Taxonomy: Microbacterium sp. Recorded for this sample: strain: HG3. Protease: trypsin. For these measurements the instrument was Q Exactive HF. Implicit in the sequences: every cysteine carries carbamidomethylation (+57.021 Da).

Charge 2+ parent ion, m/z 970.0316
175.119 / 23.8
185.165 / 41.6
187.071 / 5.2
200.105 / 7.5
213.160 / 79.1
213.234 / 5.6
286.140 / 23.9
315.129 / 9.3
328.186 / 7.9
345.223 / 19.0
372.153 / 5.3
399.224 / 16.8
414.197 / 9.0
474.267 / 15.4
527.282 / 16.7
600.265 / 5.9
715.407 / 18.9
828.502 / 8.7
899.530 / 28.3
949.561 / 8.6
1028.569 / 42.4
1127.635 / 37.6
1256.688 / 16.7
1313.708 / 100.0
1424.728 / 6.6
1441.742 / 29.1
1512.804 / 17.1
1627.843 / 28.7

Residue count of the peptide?
18 residues in total.

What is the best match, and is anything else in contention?
VLVDAQGEVEALQLEGIR
Certainty: high, 99%

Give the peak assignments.
175.12 = y1, 345.22 = y3, 474.27 = y4, 715.41 = y6, 828.50 = y7, 899.53 = y8, 1028.57 = y9, 1127.64 = y10, 1256.69 = y11, 1313.71 = y12, 1441.74 = y13, 1512.80 = y14, 1627.84 = y15, 213.16 = b2, 1424.73 = y13-NH3, 185.17 = a2, 187.07 = int DA, 200.11 = int AQ, 286.14 = int VDA, 315.13 = int DAQ, 328.19 = int LVD, 372.15 = int DAQG, 399.22 = int LVDA, 414.20 = int VDAQ